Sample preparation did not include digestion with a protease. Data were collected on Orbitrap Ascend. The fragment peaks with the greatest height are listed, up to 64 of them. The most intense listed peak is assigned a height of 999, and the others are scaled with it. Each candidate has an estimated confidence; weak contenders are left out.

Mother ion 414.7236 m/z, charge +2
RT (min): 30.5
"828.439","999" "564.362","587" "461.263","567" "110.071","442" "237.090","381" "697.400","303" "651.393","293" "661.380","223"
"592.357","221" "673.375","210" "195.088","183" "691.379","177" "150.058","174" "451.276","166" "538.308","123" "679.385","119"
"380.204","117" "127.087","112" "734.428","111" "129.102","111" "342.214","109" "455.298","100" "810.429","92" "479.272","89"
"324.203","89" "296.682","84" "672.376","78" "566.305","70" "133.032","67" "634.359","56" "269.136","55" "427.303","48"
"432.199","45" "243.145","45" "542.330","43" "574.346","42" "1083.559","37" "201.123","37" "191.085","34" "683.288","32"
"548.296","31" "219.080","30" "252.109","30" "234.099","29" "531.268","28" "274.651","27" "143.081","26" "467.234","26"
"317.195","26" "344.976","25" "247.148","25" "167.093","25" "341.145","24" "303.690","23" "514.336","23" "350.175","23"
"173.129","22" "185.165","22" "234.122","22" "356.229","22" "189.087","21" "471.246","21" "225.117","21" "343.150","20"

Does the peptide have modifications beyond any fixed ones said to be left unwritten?
No, none to report.

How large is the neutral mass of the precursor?
827.433 Da, calculated as (m/z − 1.00728) × 2.

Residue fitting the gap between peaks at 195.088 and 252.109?
The gap equals 57.021 and corresponds to glycine (G), which has a residue mass of 57.021.

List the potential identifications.
1. HGGKVLSM, 99%

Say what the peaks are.
  150.06 y1
  237.09 y2
  350.18 y3
  634.36 y6
  691.38 y7
  195.09 b2
  252.11 b3
  380.20 b4
  479.27 b5
  592.36 b6
  296.68 b6^2+
  679.39 b7
  219.08 y2-H2O
  673.38 y7-H2O
  234.10 b3-H2O
  461.26 b5-H2O
  574.35 b6-H2O
  661.38 b7-H2O
  167.09 a2
  451.28 a5
  564.36 a6
  651.39 a7
  828.44 prec
  173.13 internal LS-CO
  201.12 internal LS
  243.15 internal GGK
  342.21 internal GGKV
  110.07 H immonium

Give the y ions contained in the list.
y1, y2, y3, y6 and y7.

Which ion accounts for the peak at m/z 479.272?
m/z 479.272 is b5: the first 5 residues (HGGKV), charge 1+.

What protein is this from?
Bifunctional 3'-phosphoadenosine 5'-phosphosulfate synthase 2 (PAPSS2, O95340), residues 531 to 538.

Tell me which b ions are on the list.
b2, b3, b4, b5, b6 and b7.